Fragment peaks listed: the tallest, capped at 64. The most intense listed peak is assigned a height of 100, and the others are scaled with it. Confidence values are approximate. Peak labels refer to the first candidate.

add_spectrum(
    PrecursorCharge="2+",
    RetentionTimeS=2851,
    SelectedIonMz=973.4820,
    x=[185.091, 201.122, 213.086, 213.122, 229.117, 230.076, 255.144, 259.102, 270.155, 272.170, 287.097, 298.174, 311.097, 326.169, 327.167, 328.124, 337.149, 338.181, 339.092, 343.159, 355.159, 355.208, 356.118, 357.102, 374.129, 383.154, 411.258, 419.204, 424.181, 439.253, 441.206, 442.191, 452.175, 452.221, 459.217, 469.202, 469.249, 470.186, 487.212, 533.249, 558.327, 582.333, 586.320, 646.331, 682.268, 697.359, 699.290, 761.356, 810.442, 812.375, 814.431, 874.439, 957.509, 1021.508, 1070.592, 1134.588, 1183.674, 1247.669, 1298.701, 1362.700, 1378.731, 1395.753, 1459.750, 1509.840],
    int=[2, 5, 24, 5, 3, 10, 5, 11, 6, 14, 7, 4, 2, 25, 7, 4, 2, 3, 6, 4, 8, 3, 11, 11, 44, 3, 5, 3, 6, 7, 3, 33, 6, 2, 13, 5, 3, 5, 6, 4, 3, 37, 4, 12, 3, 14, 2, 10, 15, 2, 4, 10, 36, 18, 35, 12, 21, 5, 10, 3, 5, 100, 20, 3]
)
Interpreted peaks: 272.170 is y2 +PR, 419.204 is y3 +M[Oxidation], 533.249 is y4 +N, 646.331 is y5 +L, 761.356 is y6 +D, 874.439 is y7 +L, 1021.508 is y8 +F, 1134.588 is y9 +L, 1247.669 is y10 +I, 1362.700 is y11 +D, 1459.750 is y12 +P, 259.102 is b3 +SGN, 374.129 is b4 +D, 487.212 is b5 +L, 699.290 is b7 +PD, 812.375 is b8 +I, 255.144 is y2-NH3, 355.208 is y3-CH4SO, 469.249 is y4-CH4SO, 582.333 is y5-CH4SO, 697.359 is y6-CH4SO, 810.442 is y7-CH4SO, 957.509 is y8-CH4SO, 1070.592 is y9-CH4SO, 1183.674 is y10-CH4SO, 1298.701 is y11-CH4SO, 1395.753 is y12-CH4SO, 356.118 is b4-H2O, 357.102 is b4-NH3, 469.202 is b5-H2O, 470.186 is b5-NH3, 682.268 is b7-NH3, 459.217 is a5, 287.097 is int. GND, 326.169 is int. DLP, 343.159 is int. NDL, 439.253 is int. LPDI, 586.320 is int. PDILF
Match: SGNDLPDILFLDLNM[Oxidation]PR - very strong, 99%
Modified residues: oxidation on M15 | Formula: C85H136N22O28S | Precursor error: -6.2 ppm

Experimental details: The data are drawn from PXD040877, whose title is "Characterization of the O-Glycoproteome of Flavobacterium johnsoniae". Biological source: Flavobacterium johnsoniae UW101. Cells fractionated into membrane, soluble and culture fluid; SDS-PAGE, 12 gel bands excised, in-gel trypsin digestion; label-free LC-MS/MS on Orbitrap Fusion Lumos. Sample conditions: strain: UW101; material: soluble fraction; extract: SDS-PAGE gel bands, trypsin digest. Protease used: trypsin. Acquired on Orbitrap Fusion Lumos.